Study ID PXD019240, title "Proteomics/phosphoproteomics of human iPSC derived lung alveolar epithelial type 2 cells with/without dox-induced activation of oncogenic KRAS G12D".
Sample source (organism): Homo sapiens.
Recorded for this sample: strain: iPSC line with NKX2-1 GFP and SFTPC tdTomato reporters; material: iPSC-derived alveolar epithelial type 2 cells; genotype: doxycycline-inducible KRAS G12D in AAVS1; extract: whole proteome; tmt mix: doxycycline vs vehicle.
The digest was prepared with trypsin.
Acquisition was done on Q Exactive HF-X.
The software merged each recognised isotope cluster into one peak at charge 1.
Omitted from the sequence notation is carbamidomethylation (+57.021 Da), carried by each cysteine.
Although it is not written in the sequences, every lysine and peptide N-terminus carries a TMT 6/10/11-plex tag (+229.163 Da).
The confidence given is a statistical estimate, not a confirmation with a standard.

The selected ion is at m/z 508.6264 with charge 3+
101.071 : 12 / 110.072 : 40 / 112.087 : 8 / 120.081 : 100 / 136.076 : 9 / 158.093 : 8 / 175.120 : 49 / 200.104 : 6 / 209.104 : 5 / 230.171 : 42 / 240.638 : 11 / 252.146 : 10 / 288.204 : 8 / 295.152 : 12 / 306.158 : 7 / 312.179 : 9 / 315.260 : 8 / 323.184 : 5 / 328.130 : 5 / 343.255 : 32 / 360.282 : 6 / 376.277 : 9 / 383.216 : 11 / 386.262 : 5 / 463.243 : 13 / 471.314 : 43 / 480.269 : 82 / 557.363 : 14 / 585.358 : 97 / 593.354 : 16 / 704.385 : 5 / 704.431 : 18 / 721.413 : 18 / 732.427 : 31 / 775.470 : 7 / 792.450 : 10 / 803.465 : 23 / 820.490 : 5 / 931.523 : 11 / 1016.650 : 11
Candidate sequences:
- LQNFAQLPAHR [99%]
Mods: only the fixed ones
Mass error: +0.2 ppm
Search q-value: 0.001
Protein: Caspase-2 (CASP2, P42575)
Location: 255-265
Species: Homo sapiens
Order not shown by the fragments: none
Fragment ions:
- Q immonium, 101.071
- H immonium, 110.072
- R-NH3 immonium, 112.087
- F immonium, 120.081
- y(1)-NH3, 158.093
- y(1), 175.120
- internal-AQ, 200.104
- internal-AH, 209.104
- whole tag, 230.171
- y(4)^2+, 240.638
- y(2)-NH3, 295.152
- internal-PAH, 306.158
- y(2), 312.179
- a(1), 315.260
- b(1), 343.255
- y(3), 383.216
- y(4)-NH3, 463.243
- b(2), 471.314
- y(4), 480.269
- a(3), 557.363
- b(3), 585.358
- y(5), 593.354
- y(6)-NH3, 704.385
- a(4), 704.431
- y(6), 721.413
- b(4), 732.427
- a(5), 775.470
- y(7), 792.450
- b(5), 803.465
- b(6), 931.523